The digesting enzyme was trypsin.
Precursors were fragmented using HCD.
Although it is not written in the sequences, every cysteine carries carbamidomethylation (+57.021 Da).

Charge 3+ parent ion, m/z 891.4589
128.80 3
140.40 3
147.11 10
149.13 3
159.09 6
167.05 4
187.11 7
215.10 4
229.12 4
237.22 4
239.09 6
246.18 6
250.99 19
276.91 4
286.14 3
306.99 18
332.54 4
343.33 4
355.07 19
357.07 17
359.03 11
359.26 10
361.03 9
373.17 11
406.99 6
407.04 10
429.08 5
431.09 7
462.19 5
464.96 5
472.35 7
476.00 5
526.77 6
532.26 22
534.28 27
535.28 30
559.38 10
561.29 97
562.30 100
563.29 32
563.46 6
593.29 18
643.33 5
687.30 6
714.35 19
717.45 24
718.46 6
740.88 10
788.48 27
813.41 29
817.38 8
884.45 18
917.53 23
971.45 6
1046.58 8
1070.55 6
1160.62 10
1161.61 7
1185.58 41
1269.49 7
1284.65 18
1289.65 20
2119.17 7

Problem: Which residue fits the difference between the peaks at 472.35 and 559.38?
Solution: A gap of 87.03 fits serine (S), residue mass 87.03.

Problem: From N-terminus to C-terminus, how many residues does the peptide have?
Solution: It has 24 residues.

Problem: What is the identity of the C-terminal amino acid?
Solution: Lysine [K].

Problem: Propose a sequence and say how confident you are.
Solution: ARNWWVASVDVVENEEASASIIVK
Chance of being right: 99%
Runners-up: none

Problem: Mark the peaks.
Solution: [(147.11, "y1"), (159.09, "immonium W"), (246.18, "y2"), (359.26, "y3"), (373.17, "int ASVD"), (472.35, "y4"), (526.77, "b9-H2O++"), (559.38, "y5"), (593.29, "b10++"), (714.35, "b5"), (717.45, "y7"), (788.48, "y8"), (813.41, "b6"), (884.45, "b7"), (917.53, "y9"), (1046.58, "y10"), (1070.55, "b9"), (1160.62, "y11"), (1185.58, "b10"), (1284.65, "b11"), (1289.65, "y12")]

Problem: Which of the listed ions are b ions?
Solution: b5, b6, b7, b9, b10 and b11.

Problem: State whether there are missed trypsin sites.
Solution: Yes; the enzyme missed 1, after R2.

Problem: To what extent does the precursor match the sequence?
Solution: The calculated m/z is 891.4608, so the error is -2.1 ppm.